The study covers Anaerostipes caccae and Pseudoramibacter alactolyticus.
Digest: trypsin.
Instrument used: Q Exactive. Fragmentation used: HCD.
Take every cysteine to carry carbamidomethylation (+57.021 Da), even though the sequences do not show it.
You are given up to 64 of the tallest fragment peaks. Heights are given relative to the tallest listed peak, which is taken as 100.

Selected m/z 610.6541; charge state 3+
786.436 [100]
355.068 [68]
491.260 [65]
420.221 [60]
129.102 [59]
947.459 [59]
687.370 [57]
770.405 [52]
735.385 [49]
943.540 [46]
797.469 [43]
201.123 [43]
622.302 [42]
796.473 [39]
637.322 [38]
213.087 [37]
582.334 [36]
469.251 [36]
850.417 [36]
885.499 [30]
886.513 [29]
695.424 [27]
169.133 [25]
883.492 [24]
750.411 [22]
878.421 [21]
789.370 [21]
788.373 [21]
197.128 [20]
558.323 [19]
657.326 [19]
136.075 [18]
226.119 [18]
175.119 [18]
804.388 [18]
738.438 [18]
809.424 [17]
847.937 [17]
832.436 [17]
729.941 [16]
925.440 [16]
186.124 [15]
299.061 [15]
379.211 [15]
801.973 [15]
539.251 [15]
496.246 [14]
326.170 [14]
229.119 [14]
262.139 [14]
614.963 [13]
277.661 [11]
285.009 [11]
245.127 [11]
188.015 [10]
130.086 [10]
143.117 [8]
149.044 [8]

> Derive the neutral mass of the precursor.
The expression (m/z − 1.00728) × 3 evaluates to 1828.940 Da.

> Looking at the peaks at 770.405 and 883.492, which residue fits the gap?
Delta = 113.087; match: leucine or isoleucine (L/I) (residue mass 113.084).

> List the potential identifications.
* GKNLEDILPDLMAASSR (confidence 99%)

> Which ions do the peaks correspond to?
491.260 → y5
420.221 → y4
947.459 → y9
770.405 → b7
735.385 → y7
622.302 → y6
850.417 → y8
883.492 → b8
657.326 → b6
175.119 → y1
186.124 → b2
326.170 → int. LPD
245.127 → y2-NH3

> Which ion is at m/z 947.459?
m/z 947.459 corresponds to y9, i.e. the last 9 residues (PDLMAASSR), charge 1+.

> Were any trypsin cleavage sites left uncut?
Yes: after K2 (1 in all).

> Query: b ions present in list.
b2, b6, b7 and b8.